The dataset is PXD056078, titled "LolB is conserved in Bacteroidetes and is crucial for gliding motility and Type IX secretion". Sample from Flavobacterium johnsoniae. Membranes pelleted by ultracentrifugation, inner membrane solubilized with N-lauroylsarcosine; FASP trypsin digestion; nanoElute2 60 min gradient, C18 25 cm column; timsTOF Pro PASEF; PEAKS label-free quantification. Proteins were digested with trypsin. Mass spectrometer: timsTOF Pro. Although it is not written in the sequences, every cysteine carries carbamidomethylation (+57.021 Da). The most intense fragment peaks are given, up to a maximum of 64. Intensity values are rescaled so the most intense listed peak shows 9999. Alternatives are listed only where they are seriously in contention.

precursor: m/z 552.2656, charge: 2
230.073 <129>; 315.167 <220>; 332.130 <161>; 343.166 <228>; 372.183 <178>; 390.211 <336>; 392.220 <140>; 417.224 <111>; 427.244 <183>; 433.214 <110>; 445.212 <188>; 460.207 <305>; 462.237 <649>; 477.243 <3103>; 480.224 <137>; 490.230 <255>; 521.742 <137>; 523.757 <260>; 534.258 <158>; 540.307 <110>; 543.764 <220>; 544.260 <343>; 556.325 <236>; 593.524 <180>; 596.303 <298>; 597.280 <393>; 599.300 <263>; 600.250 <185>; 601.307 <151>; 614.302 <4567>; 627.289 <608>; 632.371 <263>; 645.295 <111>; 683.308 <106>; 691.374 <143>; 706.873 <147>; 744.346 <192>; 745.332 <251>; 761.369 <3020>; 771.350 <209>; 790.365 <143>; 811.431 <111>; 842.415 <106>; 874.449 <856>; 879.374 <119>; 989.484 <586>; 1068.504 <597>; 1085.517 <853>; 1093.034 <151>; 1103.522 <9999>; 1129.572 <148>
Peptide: GGDLFHSTNR (almost certain, 99%)
Mods: none | Elemental formula: C46H70N16O16 | Theoretical neutral mass: 1102.5156 Da | Intensity explained: 78% | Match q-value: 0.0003 | Protein: TonB-dependent siderophore receptor (Fjoh_4221, A5FC34) | Protein's organism: Flavobacterium johnsoniae | Precursor neutral mass: 1102.517 Da
Ions assigned:
m/z 390.21: y3
m/z 477.24: y4
m/z 614.30: y5
m/z 761.37: y6
m/z 874.45: y7
m/z 989.48: y8
m/z 523.76: y9++
m/z 343.17: b4
m/z 490.23: b5
m/z 627.29: b6
m/z 597.28: y5-NH3
m/z 744.35: y6-NH3
m/z 372.18: y6-H2O++
m/z 315.17: a4
m/z 462.24: a5
m/z 1103.52: parent